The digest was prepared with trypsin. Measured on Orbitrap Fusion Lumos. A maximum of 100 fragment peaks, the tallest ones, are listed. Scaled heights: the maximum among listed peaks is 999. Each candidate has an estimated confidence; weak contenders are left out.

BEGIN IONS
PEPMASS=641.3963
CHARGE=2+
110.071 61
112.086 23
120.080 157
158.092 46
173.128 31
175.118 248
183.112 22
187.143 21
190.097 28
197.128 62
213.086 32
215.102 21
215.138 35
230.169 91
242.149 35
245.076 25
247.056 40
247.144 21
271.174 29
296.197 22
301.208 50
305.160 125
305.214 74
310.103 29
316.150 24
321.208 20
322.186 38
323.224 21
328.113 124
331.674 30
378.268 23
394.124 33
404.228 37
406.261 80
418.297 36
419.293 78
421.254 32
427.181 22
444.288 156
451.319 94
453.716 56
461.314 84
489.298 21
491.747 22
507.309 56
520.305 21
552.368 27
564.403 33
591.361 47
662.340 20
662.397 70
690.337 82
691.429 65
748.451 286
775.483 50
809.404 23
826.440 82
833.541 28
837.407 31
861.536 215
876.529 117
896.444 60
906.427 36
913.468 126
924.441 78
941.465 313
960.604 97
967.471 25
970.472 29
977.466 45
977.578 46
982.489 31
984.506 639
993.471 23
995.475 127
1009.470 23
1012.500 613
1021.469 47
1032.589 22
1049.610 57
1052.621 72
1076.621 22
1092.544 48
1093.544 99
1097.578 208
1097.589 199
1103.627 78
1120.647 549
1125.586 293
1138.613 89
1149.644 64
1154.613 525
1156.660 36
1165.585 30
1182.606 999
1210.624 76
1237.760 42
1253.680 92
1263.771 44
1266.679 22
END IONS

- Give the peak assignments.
  112.086 immonium R-NH3 | 120.080 immonium F | 158.092 y(1)-NH3 | 175.118 y(1) | 305.160 y(2)-NH3 | 305.214 whole tag | 322.186 y(2) | 378.268 a(1) | 404.228 y(3)-NH3 | 406.261 b(1) | 421.254 y(3) | 489.298 b(2)-H2O | 507.309 b(2) | 591.361 y(5) | 662.397 y(6) | 691.429 b(4) | 748.451 b(5) | 775.483 y(7) | 833.541 a(6) | 861.536 b(6) | 876.529 y(8) | 960.604 b(7)

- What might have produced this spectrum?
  {"[+304.2071]-TTIAGLVFR": "high, 99%"}